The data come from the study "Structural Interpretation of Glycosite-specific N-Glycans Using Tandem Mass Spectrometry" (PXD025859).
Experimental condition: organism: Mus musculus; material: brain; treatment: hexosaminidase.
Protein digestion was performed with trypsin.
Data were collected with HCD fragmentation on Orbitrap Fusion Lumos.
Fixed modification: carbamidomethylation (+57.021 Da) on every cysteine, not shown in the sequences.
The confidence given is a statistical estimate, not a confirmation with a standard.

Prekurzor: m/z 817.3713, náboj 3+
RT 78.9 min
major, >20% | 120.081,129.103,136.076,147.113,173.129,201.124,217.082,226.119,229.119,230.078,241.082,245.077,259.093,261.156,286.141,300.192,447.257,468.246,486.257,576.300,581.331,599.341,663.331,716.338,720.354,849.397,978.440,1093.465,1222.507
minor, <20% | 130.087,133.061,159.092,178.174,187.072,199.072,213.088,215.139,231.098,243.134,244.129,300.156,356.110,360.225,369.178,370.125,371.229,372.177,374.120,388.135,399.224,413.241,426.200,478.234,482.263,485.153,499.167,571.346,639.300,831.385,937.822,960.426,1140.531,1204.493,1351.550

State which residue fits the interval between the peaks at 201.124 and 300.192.
The spacing of 99.068 matches valine (V), whose residue mass is 99.068.

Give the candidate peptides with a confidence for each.
SIVEGIIEEEEEDEEGSESVNK
Est. probability: 0.99

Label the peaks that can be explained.
  147.113 y1
  261.156 y2
  360.225 y3
  447.257 y4
  576.300 y5
  663.331 y6
  720.354 y7
  849.397 y8
  978.440 y9
  1093.465 y10
  1222.507 y11
  1351.550 y12
  201.124 b2
  300.192 b3
  486.257 b5
  599.341 b6
  129.103 y1-H2O
  130.087 y1-NH3
  244.129 y2-NH3
  831.385 y8-H2O
  960.426 y9-H2O
  1204.493 y11-H2O
  468.246 b5-H2O
  581.331 b6-H2O
  173.129 a2
  571.346 a6
  187.072 internal-EG
  199.072 internal-SE-H2O
  215.139 internal-IE-CO
  217.082 internal-SE
  229.119 internal-VE
  231.098 internal-EE-CO
  241.082 internal-EE-H2O
  243.134 internal-IE
  245.077 internal-ED
  259.093 internal-EE
  286.141 internal-VEG
  300.156 internal-EGI
  356.110 internal-EED-H2O
  370.125 internal-EEE-H2O
  372.177 internal-IEE
  374.120 internal-EED
  388.135 internal-EEE
  399.224 internal-IVEG
  413.241 internal-EGII

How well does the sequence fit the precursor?
m/z calculated: 817.3695. Resulting error: +2.2 ppm.

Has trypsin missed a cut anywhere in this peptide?
None were missed.